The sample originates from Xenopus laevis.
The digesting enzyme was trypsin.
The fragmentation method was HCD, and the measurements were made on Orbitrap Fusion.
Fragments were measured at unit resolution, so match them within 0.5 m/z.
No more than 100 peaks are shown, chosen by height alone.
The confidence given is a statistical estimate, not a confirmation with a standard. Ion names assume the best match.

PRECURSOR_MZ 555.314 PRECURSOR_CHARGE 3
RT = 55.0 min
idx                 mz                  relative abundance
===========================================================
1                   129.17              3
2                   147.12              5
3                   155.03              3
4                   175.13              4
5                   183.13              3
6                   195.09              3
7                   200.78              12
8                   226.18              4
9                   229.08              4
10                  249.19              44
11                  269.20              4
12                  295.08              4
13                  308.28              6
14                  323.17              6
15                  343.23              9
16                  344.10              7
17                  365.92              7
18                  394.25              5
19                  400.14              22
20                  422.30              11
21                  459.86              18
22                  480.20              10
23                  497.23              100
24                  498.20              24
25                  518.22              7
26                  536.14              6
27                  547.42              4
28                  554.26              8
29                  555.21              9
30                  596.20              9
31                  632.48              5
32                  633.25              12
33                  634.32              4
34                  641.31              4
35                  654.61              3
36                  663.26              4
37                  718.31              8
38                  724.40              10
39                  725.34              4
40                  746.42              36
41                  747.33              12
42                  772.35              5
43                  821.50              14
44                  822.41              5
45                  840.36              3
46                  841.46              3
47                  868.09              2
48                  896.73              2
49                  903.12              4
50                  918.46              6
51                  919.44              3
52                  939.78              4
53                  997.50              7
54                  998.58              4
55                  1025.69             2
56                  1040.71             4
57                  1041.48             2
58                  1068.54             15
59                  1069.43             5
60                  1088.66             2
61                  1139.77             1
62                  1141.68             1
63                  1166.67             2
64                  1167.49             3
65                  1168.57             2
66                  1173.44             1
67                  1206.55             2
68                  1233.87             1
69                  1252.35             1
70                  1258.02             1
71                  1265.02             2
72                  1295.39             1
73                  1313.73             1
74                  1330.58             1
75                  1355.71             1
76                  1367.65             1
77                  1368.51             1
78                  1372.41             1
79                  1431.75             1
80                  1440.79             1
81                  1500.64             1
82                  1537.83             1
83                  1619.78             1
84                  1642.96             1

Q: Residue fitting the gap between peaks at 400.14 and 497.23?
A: A difference of 97.09 is observed; it matches proline (P), residue mass 97.05.

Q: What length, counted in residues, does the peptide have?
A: Length: 17 residues.

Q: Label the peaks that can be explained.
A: 175.13 (y1 +R), 400.14 (y4 +PGA), 200.78 (y4 2+), 497.23 (y5 +P), 249.19 (y5 2+), 596.20 (y6 +V), 724.40 (y8 +GA), 821.50 (y9 +P), 918.46 (y10 +P), 459.86 (y10 2+), 1088.66 (y12 +GL), 633.25 (b6), 746.42 (b7 +L), 422.30 (b8 2+ +P), 997.50 (b10 +PG), 1068.54 (b11 +A), 1167.49 (b12 +V), 480.20 (y5-NH3), 718.31 (y15 2+ or a7), 498.20 (y5 iso1), 634.32 (b6 iso1), 725.34 (y8 iso1), 747.33 (b7 iso1), 822.41 (y9 iso1), 919.44 (y10 iso1), 998.58 (b10 iso1), 1069.43 (b11 iso1), 1168.57 (b12 iso1)

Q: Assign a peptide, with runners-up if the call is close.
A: IDPLHGLPPGAVPPGAR
Confidence: confident
Alternative assignments: none in contention

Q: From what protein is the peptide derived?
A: Proteasome inhibitor PI31 subunit (psmf1.L, Q5XGW2), residues 218 to 234; number of other genes with the same peptide: 1.

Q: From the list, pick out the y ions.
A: y1, y4, y5, y6, y8, y9, y10 and y12.

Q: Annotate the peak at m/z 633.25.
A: The ion observed at m/z 633.25 is b6. It represents the first 6 residues (IDPLHG), charge 1+.